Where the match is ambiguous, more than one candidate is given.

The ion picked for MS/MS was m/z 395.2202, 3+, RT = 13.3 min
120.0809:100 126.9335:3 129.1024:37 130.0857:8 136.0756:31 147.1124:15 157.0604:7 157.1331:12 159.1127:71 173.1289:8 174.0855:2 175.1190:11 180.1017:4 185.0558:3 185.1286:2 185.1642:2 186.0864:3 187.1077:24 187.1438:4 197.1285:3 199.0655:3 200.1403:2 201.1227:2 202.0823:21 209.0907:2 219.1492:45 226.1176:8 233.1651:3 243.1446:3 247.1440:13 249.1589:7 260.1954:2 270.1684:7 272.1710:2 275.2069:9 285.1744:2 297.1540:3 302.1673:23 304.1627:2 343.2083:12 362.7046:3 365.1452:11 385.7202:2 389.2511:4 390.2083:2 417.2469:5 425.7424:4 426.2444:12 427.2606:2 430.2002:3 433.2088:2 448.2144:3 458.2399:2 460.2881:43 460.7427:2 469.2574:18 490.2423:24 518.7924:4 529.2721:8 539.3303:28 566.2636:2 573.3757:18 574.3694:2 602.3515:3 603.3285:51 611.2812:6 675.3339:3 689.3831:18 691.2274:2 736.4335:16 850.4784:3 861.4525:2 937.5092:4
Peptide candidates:
* FVSNYIANKK	near certain
Mods: none; Monoisotopic mass: 1182.6397 Da; Precursor mass error: -0.8 ppm; Explained intensity: 64%; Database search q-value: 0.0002; Observed mass: 1182.639 Da; Residues the ladder does not order: none
Interpreted peaks:
120.0809 immonium F
129.1024 y1-H2O
130.0857 y1-NH3
136.0756 immonium Y
147.1124 y1
157.1331 int IA-CO
159.1127 int VS-CO
174.0855 int SN-CO
185.1286 int IA
186.0864 int AN
187.1077 int VS
202.0823 int SN
219.1492 a2
243.1446 int NK
247.1440 b2
275.2069 y2
365.1452 int SNY
389.2511 y3
425.7424 y7(2+)
448.2144 b4
460.2881 y4
460.7427 y8-NH3(2+)
469.2574 y8(2+)
518.7924 y9(2+)
573.3757 y5
611.2812 b5
736.4335 y6
850.4784 y7
937.5092 y8

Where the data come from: The sample was prepared from Stylophora pistillata. Conditions of this sample: material: whole body tissue; treatment: seawater pCO2 ~940 ppm; time: 62 days; medium: seawater at 28 C; method: Q Exactive HF, label-free. The protease used was trypsin. The data were collected using HCD fragmentation.